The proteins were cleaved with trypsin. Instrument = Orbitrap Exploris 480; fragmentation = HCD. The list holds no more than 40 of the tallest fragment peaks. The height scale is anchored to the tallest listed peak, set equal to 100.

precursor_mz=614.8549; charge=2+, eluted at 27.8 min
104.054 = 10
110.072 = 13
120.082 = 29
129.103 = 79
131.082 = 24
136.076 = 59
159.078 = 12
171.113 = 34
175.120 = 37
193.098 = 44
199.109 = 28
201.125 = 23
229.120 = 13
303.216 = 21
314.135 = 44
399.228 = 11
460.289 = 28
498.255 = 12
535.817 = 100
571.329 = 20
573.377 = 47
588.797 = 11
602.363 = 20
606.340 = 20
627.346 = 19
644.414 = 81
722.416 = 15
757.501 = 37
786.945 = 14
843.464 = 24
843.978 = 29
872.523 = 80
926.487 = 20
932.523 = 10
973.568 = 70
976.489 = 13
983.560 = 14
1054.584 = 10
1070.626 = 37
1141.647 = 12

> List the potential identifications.
SAPTDLALTLAR
Assignment confidence: 0.99
Next best: n/a

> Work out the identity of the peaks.
a2 at 131.082, b2 at 159.078, internal PT-CO at 171.113, y1 at 175.120, internal PT at 199.109, internal DL-CO at 201.125, internal DL at 229.120, internal PTD at 314.135, y4 at 460.289, internal PTDLA at 498.255, y10++ at 535.817, y11++ at 571.329, y5 at 573.377, precursor-NH3++ at 606.340, y6 at 644.414, y7 at 757.501, y8 at 872.523, y9 at 973.568, b10 at 983.560, b11 at 1054.584, y10 at 1070.626, y11 at 1141.647

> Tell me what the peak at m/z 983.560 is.
The ion observed at m/z 983.560 is b10. It represents the first 10 residues (SAPTDLALTL), charge 1+.

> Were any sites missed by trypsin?
Missed cleavages: none.

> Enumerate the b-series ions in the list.
b2, b10 and b11.

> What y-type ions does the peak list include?
y1, y4, y5, y6, y7, y8, y9, y10 and y11.